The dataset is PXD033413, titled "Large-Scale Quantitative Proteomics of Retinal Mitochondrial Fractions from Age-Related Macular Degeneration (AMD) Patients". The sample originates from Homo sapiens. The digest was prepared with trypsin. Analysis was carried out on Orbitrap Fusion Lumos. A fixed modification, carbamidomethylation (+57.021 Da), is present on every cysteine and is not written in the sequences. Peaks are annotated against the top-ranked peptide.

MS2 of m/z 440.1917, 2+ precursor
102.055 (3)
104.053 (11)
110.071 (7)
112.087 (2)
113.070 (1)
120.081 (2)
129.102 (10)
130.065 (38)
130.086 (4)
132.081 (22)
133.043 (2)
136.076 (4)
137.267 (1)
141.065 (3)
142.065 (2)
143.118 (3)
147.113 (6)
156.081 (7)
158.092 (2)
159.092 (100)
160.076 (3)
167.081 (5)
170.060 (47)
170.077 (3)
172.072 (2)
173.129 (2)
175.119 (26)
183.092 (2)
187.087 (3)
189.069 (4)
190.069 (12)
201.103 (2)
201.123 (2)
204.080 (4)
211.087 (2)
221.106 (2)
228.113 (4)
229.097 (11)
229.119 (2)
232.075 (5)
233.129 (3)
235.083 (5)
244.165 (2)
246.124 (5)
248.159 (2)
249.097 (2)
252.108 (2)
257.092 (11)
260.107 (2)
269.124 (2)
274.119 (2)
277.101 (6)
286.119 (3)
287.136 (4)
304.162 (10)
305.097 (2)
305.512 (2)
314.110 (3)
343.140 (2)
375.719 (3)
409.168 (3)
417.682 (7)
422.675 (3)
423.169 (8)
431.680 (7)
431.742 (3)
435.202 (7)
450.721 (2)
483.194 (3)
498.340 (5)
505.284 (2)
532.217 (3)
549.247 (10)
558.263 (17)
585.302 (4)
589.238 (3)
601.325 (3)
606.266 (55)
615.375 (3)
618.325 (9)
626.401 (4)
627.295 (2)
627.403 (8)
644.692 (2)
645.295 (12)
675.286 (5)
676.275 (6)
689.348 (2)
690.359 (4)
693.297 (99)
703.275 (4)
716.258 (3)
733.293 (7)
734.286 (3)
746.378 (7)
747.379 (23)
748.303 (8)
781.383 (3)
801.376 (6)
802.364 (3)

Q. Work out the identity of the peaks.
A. 102.055: E immonium, 104.053: M immonium, 112.087: R-NH3 immonium, 158.092: y1-NH3, 159.092: W immonium, 172.072: int(GN), 175.119: y1, 246.124: a2, 274.119: b2, 287.136: y2-NH3, 304.162: y2, 431.680: parent-NH3^2+, 435.202: y3, 532.217: y4-NH3, 549.247: y4, 589.238: y5-NH3, 606.266: y5, 675.286: y6-H2O, 676.275: y6-NH3, 693.297: y6

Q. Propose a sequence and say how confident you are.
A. WSGNMER
Confidence in the match: 99%

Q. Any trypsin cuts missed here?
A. There are none.

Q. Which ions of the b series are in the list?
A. b2.

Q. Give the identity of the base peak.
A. Peak m/z 159.092 -> W immonium: the immonium ion of tryptophan.

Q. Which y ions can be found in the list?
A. y1, y2, y3, y4, y5 and y6.